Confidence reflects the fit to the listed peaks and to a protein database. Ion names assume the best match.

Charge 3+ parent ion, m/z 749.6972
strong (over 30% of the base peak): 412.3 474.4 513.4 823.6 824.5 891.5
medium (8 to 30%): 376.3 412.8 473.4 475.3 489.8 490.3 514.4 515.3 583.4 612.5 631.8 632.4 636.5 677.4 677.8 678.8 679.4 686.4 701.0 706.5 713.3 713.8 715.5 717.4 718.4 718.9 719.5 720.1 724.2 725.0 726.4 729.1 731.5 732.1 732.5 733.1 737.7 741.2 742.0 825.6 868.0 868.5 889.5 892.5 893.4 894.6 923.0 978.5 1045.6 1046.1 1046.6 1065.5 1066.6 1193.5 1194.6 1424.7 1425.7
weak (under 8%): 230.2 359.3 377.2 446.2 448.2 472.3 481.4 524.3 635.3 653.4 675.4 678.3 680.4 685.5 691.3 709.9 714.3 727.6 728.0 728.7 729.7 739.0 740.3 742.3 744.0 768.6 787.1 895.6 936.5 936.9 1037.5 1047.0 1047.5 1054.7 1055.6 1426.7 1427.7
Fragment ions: {"376.3": "y1", "377.2": "y1 M+1", "412.3": "y5++", "472.3": "b2", "513.4": "y2", "514.4": "y2 M+1", "524.3": "b8-H2O++", "612.5": "y3", "632.4": "b3", "635.3": "y9++", "677.4": "b10++", "678.8": "y10++", "719.5": "b4", "726.4": "y4", "823.6": "y5", "824.5": "y5 M+1", "868.0": "b14++", "891.5": "b6", "892.5": "b6 M+1", "894.6": "y6", "895.6": "y6 M+1", "978.5": "b7", "1054.7": "y7", "1065.5": "b8", "1066.6": "b8 M+1", "1193.5": "b9", "1424.7": "b11", "1425.7": "b11 M+1"}
Potential peptides:
1) [TMT6plex]-EIC[Carbamidomethyl]SGN[Deamidated]SSQC[Carbamidomethyl]APNVHK[TMT6plex]	0.98
Elemental formula: C86[13C]8H153N25[15N]2O32S2 | Calculated mass: 2246.0825 Da | Precursor mass error: -5.7 ppm | Bonds covered: 13 of 15 | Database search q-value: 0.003 | Neutral mass: 2246.070 Da

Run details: The study asks whether the schizophrenia-associated A391T variant of the manganese transporter SLC39A8 changes protein N-glycosylation in the brain, using homozygous knock-in mice compared with wild type. Cortex N-glycopeptides from several mice were enriched, TMT-labelled, pooled and fractionated by high-pH reversed phase. These runs are fractions of one multiplexed pool. Recorded for this sample: organism: Mus musculus; material: cerebral cortex; time: adult; extract: N-glycopeptides (HILIC and multi-lectin enrichment, PNGase F deglycosylated); fraction: 11. The protease used was trypsin. Mass spectrometer Orbitrap Fusion Lumos, fragmentation CID. Expect fragment mass errors of up to 0.5 m/z.